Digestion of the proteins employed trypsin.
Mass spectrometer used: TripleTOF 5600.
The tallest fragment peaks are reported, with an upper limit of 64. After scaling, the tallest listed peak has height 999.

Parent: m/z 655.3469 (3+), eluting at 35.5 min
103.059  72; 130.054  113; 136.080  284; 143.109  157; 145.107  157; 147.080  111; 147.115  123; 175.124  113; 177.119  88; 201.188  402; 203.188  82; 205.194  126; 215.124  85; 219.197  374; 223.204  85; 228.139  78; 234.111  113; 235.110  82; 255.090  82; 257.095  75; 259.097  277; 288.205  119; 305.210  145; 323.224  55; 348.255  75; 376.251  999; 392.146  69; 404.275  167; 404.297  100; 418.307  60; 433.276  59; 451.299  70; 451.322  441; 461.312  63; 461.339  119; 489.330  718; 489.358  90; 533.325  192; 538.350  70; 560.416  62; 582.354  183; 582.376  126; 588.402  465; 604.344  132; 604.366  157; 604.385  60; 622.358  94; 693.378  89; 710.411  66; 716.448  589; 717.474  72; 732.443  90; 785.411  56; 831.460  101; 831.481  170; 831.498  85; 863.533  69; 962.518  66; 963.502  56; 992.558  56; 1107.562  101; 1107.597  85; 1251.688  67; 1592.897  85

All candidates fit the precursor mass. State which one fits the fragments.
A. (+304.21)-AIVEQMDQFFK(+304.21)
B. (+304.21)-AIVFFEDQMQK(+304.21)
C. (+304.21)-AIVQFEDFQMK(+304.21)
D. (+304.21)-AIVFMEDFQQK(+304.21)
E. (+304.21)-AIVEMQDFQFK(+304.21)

Chosen: C ((+304.21)-AIVQFEDFQMK(+304.21)). b and y ion matches: 4 for A, 5 for B, 10 for C, 4 for D and 4 for E.

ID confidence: 0.99
Marked peaks:
- b1, 376.251
- b2, 489.330
- b4, 716.448
- b3, 588.402
- y1, 451.322
- y2, 582.354
- whole tag, 305.210
- a2, 461.339
- y3-NH3, 693.378
- b7, 1107.597
- a1, 348.255
- b5, 863.533
- int(FED), 392.146
- y3, 710.411
- a3, 560.416
- b6, 992.558